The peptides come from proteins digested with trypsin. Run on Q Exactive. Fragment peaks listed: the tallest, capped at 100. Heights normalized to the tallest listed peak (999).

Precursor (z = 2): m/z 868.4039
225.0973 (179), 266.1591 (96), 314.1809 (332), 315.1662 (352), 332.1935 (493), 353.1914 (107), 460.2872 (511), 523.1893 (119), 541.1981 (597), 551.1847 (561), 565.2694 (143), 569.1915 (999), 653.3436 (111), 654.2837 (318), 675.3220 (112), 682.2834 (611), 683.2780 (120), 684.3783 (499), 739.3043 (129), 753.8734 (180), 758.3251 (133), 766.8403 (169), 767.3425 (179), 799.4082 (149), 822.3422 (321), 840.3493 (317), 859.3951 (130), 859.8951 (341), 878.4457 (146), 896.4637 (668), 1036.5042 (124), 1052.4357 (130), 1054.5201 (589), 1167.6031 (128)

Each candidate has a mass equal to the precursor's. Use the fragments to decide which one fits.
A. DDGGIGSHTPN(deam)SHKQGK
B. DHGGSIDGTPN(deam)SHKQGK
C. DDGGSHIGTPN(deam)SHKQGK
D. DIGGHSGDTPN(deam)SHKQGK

C, which is DDGGSHIGTPN(deam)SHKQGK.

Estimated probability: 0.99
Explained peaks: {"225.0973": "int(SH)", "266.1591": "int(HK)", "314.1809": "y3-H2O", "315.1662": "y3-NH3", "332.1935": "y3", "353.1914": "int(SHK)", "460.2872": "y4", "541.1981": "a6", "551.1847": "b6-H2O", "565.2694": "int(PN(deam)SHK)", "569.1915": "b6", "654.2837": "a7", "682.2834": "b7", "684.3783": "y6", "739.3043": "b8", "758.3251": "b15-NH3++", "766.8403": "b15++", "767.3425": "b15++ M+1", "799.4082": "y7", "822.3422": "b9-H2O", "840.3493": "b9", "859.3951": "parent-H2O++", "859.8951": "parent-NH3++", "878.4457": "y8-H2O", "896.4637": "y8", "1036.5042": "y10-H2O", "1052.4357": "b11", "1054.5201": "y10", "1167.6031": "y11"}